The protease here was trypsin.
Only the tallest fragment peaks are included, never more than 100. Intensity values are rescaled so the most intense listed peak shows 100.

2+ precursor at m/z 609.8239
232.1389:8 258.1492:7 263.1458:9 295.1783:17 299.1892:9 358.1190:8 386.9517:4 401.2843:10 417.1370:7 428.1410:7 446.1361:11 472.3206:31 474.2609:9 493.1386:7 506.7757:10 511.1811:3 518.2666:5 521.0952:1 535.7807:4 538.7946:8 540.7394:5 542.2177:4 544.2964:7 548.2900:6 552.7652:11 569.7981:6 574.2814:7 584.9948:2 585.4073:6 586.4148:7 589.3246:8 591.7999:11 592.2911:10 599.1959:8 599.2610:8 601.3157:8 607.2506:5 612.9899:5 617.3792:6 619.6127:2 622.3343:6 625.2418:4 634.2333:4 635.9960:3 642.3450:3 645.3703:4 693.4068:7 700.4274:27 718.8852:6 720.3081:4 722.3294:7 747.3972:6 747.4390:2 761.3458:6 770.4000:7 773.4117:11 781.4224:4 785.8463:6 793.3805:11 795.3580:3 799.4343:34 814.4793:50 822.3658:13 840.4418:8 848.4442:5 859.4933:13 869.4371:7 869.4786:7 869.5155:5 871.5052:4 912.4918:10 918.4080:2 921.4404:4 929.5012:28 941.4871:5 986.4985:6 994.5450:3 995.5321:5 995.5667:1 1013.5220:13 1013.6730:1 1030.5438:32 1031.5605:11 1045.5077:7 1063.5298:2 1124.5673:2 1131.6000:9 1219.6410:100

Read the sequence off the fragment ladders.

The precursor appears at m/z 609.8239 with charge 2+; its neutral mass is 1217.633 Da.

We read the y series from the C-terminus, starting from water plus a proton (19.018):
y? 401.2843: +382.2665 = a gap of unknown composition
y? 472.3206: +71.0363 = A
y? 585.4073: +113.0867 = L/I
y? 700.4274: +115.0201 = D
y? 814.4793: +114.0519 = N
y? 929.5012: +115.0219 = D
y? 1030.5438: +101.0426 = T
y? 1131.6000: +101.0562 = T
From the last y ion to the intact peptide (MH+): 87.04 = S

Result: STTDNDLA<gap 382.2665>, incomplete where a mass is shown. L is written for L/I.

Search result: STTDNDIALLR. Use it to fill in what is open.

382.2665 Da is LLR, whose residues add up to 382.269.
The whole peptide comes to 1217.625 Da, against 1217.633 measured.

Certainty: 90%
Peak annotations: y3+ 401.28; y4+ 472.32; y5+ 585.41; y6+ 700.43; y7+ 814.48; y8+ 929.50; y9+ 1030.54; y10+ 1131.60; b6+ 634.23; y8-NH3+ 912.49; y9-NH3+ 1013.52; y9-H2O++ 506.78; precursor-NH3++ 601.32